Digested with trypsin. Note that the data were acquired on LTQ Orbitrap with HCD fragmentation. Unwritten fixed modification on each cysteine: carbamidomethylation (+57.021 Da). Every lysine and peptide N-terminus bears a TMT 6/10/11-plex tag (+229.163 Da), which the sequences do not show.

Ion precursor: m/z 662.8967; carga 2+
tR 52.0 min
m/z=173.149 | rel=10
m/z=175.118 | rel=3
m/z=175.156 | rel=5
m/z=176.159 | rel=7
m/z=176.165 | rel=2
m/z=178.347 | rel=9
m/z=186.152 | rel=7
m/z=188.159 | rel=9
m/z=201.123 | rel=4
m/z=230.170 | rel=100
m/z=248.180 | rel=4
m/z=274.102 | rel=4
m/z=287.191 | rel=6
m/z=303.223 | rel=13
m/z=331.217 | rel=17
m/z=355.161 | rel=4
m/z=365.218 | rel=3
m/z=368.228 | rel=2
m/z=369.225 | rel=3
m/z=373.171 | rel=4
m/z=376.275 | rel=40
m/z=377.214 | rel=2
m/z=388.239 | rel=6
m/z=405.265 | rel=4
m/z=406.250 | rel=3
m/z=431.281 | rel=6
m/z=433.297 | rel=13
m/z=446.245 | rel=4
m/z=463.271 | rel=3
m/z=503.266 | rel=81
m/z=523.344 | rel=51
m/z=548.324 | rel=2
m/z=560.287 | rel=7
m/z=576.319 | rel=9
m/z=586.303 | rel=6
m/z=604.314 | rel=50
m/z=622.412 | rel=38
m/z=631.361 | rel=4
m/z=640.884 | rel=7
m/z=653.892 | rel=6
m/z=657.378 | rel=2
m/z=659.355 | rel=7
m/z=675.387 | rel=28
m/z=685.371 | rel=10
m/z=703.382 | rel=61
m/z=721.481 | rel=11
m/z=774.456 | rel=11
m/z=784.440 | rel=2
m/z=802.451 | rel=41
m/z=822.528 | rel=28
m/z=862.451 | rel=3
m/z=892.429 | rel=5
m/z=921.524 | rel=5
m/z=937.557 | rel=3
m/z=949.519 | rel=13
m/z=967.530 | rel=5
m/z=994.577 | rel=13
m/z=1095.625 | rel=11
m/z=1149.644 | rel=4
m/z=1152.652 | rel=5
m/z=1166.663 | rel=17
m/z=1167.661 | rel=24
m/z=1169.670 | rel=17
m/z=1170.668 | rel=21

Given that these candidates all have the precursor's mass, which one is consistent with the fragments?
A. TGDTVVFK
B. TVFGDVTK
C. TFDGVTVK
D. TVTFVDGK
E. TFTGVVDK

TGDTVVFK (A). Compare the matched b and y ions: 14 for A, 4 for B, 4 for C, 6 for D and 4 for E.

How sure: 0.99
Interpreted peaks: 376.275 y1, 523.344 y2, 622.412 y3, 721.481 y4, 822.528 y5, 937.557 y6, 994.577 y7, 331.217 b1, 388.239 b2, 503.266 b3, 604.314 b4, 703.382 b5, 802.451 b6, 949.519 b7, 586.303 b4-H2O, 685.371 b5-H2O, 784.440 b6-H2O, 303.223 a1, 576.319 a4, 675.387 a5, 774.456 a6, 921.524 a7, 653.892 p-H2O++, 201.123 int(TV), 274.102 int(GDT), 373.171 int(GDTV), 230.170 tag ion